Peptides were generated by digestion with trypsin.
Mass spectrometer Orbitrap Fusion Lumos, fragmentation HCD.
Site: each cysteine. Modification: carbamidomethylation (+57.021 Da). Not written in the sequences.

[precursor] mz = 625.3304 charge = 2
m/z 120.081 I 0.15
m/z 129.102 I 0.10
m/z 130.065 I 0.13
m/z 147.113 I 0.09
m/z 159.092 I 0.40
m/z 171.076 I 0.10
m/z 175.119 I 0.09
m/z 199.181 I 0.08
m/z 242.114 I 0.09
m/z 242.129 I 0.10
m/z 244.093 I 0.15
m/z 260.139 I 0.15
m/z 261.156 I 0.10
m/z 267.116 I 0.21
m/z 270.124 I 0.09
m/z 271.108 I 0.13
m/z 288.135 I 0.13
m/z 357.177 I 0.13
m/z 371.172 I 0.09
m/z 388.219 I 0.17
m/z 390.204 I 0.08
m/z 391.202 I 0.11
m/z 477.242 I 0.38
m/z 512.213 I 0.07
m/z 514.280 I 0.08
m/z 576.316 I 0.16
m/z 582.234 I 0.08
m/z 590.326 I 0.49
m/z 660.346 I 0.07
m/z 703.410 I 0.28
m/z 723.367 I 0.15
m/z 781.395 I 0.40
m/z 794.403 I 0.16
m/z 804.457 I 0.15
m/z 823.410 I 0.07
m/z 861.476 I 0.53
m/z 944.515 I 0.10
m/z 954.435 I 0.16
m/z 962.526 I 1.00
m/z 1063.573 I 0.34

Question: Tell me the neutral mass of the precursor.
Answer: Neutral mass: 1248.646 Da; formula: (m/z − 1.00728) × 2.

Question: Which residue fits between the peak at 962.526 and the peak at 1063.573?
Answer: With a residue mass of 101.048, threonine (T) matches the gap of 101.047.

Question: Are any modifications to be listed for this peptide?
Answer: None.

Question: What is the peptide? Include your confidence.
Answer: WTTGTIISSQR, almost certain

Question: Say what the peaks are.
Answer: 175.119 = y1 | 477.242 = y4 | 590.326 = y5 | 703.410 = y6 | 804.457 = y7 | 861.476 = y8 | 962.526 = y9 | 1063.573 = y10 | 288.135 = b2 | 944.515 = y9-H2O | 270.124 = b2-H2O | 371.172 = b3-H2O | 260.139 = a2 | 159.092 = imm. W

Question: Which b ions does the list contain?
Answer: b2.

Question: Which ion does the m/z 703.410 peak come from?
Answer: m/z 703.410 is labelled y6, which refers to the last 6 residues (IISSQR), charge 1+.